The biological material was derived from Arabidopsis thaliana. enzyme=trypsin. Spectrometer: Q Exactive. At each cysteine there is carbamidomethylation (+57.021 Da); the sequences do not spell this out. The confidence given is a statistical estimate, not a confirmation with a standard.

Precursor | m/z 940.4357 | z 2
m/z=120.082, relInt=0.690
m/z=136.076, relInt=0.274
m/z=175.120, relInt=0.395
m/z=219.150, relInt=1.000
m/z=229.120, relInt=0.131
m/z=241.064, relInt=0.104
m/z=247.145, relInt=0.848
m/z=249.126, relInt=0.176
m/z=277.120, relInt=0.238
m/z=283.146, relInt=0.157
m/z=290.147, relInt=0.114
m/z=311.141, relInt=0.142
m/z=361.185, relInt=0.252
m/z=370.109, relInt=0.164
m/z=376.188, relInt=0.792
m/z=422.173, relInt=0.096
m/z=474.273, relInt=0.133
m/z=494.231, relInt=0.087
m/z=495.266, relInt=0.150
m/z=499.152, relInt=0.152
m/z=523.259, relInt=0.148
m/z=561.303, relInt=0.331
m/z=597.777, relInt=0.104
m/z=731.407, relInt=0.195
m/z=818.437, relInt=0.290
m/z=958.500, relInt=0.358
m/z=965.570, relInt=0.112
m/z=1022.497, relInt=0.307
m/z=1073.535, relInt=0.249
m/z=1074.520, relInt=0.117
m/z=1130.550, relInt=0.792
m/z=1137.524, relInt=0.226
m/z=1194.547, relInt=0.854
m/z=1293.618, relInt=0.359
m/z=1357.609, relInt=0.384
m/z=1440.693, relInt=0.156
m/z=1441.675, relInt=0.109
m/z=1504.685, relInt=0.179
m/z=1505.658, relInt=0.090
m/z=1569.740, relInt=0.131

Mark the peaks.
175.120 → y1
290.147 → y2
361.185 → y3
474.273 → y4
561.303 → y5
731.407 → y7
818.437 → y8
1022.497 → y10
1137.524 → y11
1194.547 → y12
597.777 → y12++
1357.609 → y13
1504.685 → y14
247.145 → b2
376.188 → b3
523.259 → b4
958.500 → y10-CH4SO
1130.550 → y12-CH4SO
1293.618 → y13-CH4SO
219.150 → a2
495.266 → a4
229.120 → VE internal
249.126 → EF-CO internal
277.120 → EF internal
283.146 → FY-CO internal
311.141 → FY internal
120.082 → immonium F
136.076 → immonium Y

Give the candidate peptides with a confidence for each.
FVEFYGN(deam)GM(ox)SGLSLADR 0.99

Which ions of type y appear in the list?
y1, y2, y3, y4, y5, y7, y8, y10, y11, y12, y13 and y14.

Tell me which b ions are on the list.
b2, b3 and b4.

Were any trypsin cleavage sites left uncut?
None present.